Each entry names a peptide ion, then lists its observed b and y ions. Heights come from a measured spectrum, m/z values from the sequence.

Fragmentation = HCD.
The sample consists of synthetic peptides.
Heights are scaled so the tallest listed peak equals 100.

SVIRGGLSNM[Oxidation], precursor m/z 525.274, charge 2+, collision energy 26
(166.053 99) [y1]
(187.108 40) [b2]
(280.096 49) [y2]
(300.192 5) [b3]
(342.214 1) [b7^2+]
(367.128 41) [y3]
(385.730 1) [b8^2+]
(432.224 12) [y8^2+]
(442.751 4) [b9^2+]
(456.293 29) [b4]
(480.212 5) [y4]
(481.758 2) [y9^2+]
(513.314 5) [b5]
(537.234 1) [y5]
(570.336 12) [b6]
(594.255 11) [y6]
(683.420 100) [b7]
(750.356 22) [y7]
(770.452 67) [b8]
(863.440 54) [y8]
(884.495 94) [b9]

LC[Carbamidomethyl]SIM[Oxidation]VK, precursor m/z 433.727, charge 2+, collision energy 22
(147.113 2) [y1]
(246.181 2) [y2]
(274.122 35) [b2]
(361.154 2) [b3]
(377.185 19) [y6^2+]
(393.217 5) [y3]
(474.238 1) [b4]
(506.301 7) [y4]
(593.333 100) [y5]
(621.273 1) [b5]
(720.342 1) [b6]
(753.363 43) [y6]

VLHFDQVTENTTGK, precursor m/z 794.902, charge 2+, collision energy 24
(147.113 1) [y1]
(204.134 5) [y2]
(213.160 1) [b2]
(305.182 5) [y3]
(350.219 29) [b3]
(406.230 3) [y4]
(497.287 6) [b4]
(520.273 5) [y5]
(592.291 1) [b10^2+]
(612.314 6) [b5]
(620.296 1) [y11^2+]
(642.815 1) [b11^2+]
(649.315 4) [y6]
(688.826 100) [y12^2+]
(740.373 5) [b6]
(745.368 12) [y13^2+]
(750.363 12) [y7]
(839.441 7) [b7]
(849.431 5) [y8]
(940.489 1) [b8]
(977.490 6) [y9]
(1069.531 2) [b9]
(1092.517 16) [y10]
(1183.574 2) [b10]
(1239.585 21) [y11]
(1284.622 2) [b11]
(1376.644 3) [y12]
(1385.670 1) [b12]
(1442.691 1) [b13]

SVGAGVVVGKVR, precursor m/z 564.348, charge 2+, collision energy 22
(175.119 5) [y1]
(187.108 22) [b2]
(244.129 11) [b3]
(274.187 4) [y2]
(315.166 12) [b4]
(329.224 1) [y6^2+]
(372.188 5) [b5]
(378.758 1) [y7^2+]
(402.282 3) [y3]
(407.269 9) [y8^2+]
(442.787 11) [y9^2+]
(459.304 19) [y4]
(471.298 100) [y10^2+]
(520.832 7) [y11^2+]
(558.372 25) [y5]
(570.325 7) [b7]
(657.441 47) [y6]
(669.393 4) [b8]
(726.414 1) [b9]
(756.509 8) [y7]
(813.531 28) [y8]
(854.509 2) [b10]
(884.568 3) [y9]
(941.589 33) [y10]
(953.578 4) [b11]

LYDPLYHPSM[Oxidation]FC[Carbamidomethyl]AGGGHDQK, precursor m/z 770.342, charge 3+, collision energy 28
(147.113 3) [y1]
(275.171 10) [y2]
(277.155 23) [b2]
(390.198 2) [y3]
(392.182 31) [b3]
(465.198 2) [y9^2+]
(489.234 3) [b4]
(641.300 2) [y6]
(698.322 13) [y7]
(704.293 11) [y13^2+]
(769.359 13) [y8]
(772.822 14) [y14^2+]
(854.354 9) [y15^2+]
(902.441 3) [b7]
(910.896 3) [y16^2+]
(929.389 6) [y9]
(959.422 100) [y17^2+]
(960.414 39) [b17^2+]
(1016.936 70) [y18^2+]
(1017.927 36) [b18^2+]
(1076.458 2) [y10]
(1098.467 13) [y19^2+]
(1407.578 13) [y13]

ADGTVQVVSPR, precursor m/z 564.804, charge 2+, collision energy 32
(175.119 8) [y1]
(187.071 8) [b2]
(244.093 3) [b3]
(272.172 31) [y2]
(345.140 6) [b4]
(359.204 78) [y3]
(392.737 1) [y7^2+]
(444.209 2) [b5]
(458.272 93) [y4]
(529.285 1) [y10^2+]
(557.341 100) [y5]
(572.267 3) [b6]
(671.336 3) [b7]
(685.399 38) [y6]
(770.404 1) [b8]
(784.468 15) [y7]
(885.515 1) [y8]
(942.537 5) [y9]
(1057.564 2) [y10]